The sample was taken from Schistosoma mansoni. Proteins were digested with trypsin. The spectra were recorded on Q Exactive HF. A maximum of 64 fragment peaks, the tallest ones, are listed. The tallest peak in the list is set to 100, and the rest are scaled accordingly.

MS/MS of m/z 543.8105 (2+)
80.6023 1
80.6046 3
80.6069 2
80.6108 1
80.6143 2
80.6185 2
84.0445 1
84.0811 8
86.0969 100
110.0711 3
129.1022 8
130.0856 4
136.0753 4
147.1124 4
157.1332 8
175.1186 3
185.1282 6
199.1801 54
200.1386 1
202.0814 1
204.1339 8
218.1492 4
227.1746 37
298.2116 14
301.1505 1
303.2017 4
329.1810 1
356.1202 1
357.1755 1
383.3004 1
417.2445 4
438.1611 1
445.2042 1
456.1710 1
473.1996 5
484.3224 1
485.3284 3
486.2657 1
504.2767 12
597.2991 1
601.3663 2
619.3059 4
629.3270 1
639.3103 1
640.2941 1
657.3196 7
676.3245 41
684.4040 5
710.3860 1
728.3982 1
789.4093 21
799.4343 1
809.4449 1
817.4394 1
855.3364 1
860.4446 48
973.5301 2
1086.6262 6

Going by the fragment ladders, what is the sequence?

The 2+ precursor ion, m/z 543.8105, has neutral mass 1085.606 Da.

y ladder from the C-terminus, baseline water + proton = 19.018:
y1 147.1124: +128.0946 = K
y2 204.1339: +57.0215 = G
y3 303.2017: +99.0678 = V
y4 417.2445: +114.0428 = N
y5 504.2767: +87.0322 = S
y6 619.3059: +115.0292 = D
y7 676.3245: +57.0186 = G
y8 789.4093: +113.0848 = L/I
y9 860.4446: +71.0353 = A
y10 973.5301: +113.0855 = L/I
Subtract the last y ion from the whole peptide (MH+): 113.08 = L/I

Beginning at a proton (1.007), read the b ions from the N-terminus:
b2 227.1746: +226.1673 = maybe L/I + L/I
b3 298.2116: +71.0370 = A

Result: LLALGDSNVGK, 1085.608 Da (calculated). Note that the steps do not separate L from I.

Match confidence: 0.99
Identified fragments:
- 84.0811: immonium K-NH3
- 86.0969: immonium L/I
- 129.1022: y1-H2O
- 130.0856: y1-NH3
- 147.1124: y1
- 157.1332: internal-LA-CO
- 185.1282: internal-LA
- 199.1801: a2
- 202.0814: internal-SN
- 204.1339: y2
- 227.1746: b2
- 298.2116: b3
- 301.1505: y6-H2O 2+
- 303.2017: y3
- 357.1755: internal-ALGD
- 417.2445: y4
- 486.2657: y5-H2O
- 504.2767: y5
- 619.3059: y6
- 676.3245: y7
- 789.4093: y8
- 860.4446: y9
- 973.5301: y10